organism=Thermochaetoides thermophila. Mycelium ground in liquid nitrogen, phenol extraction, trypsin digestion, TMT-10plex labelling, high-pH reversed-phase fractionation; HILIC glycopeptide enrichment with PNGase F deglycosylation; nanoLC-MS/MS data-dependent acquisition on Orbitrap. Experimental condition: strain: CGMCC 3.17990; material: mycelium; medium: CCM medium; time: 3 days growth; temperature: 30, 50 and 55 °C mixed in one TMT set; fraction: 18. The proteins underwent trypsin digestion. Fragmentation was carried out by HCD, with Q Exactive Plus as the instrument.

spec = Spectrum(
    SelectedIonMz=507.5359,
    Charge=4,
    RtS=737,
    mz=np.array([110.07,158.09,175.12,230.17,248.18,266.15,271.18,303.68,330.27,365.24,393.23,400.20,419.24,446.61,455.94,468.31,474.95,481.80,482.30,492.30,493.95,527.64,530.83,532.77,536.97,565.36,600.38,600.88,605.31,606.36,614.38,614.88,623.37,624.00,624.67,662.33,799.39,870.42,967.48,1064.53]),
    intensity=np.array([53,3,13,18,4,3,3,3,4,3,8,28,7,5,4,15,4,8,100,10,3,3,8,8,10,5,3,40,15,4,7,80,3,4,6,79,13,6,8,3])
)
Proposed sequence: [TMT6plex]-YVNK[TMT6plex]PPAHGGEMLR
Reliability: confident
Modified residues: a TMT 6/10/11-plex tag on the N-terminus and a TMT 6/10/11-plex tag on K4
Formula: C85[13C]8H149N23[15N]2O23S
Precursor mass error: -2.1 ppm
Protein's organism: Chaetomium thermophilum
Observed mass: 2026.114 Da
Marked peaks: y1 at 175.12; y3 at 419.24; y5 at 605.31; y6 at 662.33; y7 at 799.39; y7++ at 400.20; y8 at 870.42; y9 at 967.48; y10 at 1064.53; y10++ at 532.77; b1 at 393.23; b2 at 492.30; b4++ at 482.30; b5++ at 530.83; b7++ at 614.88; b8+++ at 455.94; b9+++ at 474.95; b10+++ at 493.95; b11+++ at 536.97; y1-NH3 at 158.09; y2-NH3 at 271.18; b7-NH3++ at 606.36; a1 at 365.24; internal PPA at 266.15; imm H at 110.07; tag ion at 230.17